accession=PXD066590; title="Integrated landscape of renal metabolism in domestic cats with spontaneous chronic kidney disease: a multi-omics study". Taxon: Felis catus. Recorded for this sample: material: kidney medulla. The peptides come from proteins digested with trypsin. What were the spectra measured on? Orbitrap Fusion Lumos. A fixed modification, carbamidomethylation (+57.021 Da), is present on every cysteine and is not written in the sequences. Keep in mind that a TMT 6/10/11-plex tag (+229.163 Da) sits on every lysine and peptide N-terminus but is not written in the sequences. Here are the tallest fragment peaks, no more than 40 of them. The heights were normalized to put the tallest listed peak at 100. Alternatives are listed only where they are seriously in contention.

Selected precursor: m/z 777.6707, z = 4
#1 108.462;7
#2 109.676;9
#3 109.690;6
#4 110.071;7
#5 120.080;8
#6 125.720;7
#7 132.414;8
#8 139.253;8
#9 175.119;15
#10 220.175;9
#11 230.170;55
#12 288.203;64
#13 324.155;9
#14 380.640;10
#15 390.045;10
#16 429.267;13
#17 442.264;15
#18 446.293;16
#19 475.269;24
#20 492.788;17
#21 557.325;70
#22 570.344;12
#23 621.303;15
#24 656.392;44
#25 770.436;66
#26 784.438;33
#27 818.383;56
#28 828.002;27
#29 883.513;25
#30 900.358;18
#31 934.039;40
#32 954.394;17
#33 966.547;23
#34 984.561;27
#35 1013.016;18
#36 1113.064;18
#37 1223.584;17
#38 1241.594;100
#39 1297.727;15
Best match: QAQVNLTVVDKPDPPAGTPCASDIR, 0.99
Protein's organism: Felis catus | Residues whose order the peaks leave open: Q1-A2, V9-D10, P12-D13, P14-T18, P19-D23
Interpreted peaks:
ion	m/z
y1	175.12
intact tag	230.17
y2	288.20
b2	429.27
b3	557.33
internal DKP	570.34
y12²⁺	621.30
b4	656.39
b5	770.44
y7	818.38
b11²⁺	828.00
b6	883.51
b13²⁺	934.04
b7	984.56
y17²⁺	1013.02
y12-H2O	1223.58
y12	1241.59
b10	1297.73